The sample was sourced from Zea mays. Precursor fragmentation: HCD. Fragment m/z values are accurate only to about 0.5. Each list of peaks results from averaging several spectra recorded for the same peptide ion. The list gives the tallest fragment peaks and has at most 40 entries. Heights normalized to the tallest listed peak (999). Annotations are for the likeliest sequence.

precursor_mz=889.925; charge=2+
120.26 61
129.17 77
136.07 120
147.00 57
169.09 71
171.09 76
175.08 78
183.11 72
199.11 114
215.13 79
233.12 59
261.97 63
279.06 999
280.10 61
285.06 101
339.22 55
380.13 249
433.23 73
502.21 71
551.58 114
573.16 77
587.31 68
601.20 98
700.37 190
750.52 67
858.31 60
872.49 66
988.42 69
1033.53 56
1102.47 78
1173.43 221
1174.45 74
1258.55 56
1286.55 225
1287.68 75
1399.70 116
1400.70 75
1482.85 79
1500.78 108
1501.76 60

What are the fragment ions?
y2 +PY at 279.06 | y3 +T at 380.13 | b2 +FH at 285.06 | b4 +GC(+57.02) at 502.21 | b5 +V at 601.20 | b6 +V at 700.37 | b8 +GT at 858.31 | b10 +ED at 1102.47 | b10++ at 551.58 | b11 +A at 1173.43 | b11++ at 587.31 | b12 +L at 1286.55 | b13 +I at 1399.70 | b14 +T at 1500.78 | a5 at 573.16 | a12 at 1258.55 | imm(Y) at 136.07 | b11 isotope at 1174.45 | b12 isotope at 1287.68 | b13 isotope at 1400.70 | b14 isotope at 1501.76

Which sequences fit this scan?
FHGC(+57.02)VVGTEDALITPY
Conf.: 99%

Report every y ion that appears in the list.
y2 and y3.

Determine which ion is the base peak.
The peak at m/z 279.06 belongs to y2, i.e. the last 2 residues (PY), charge 1+.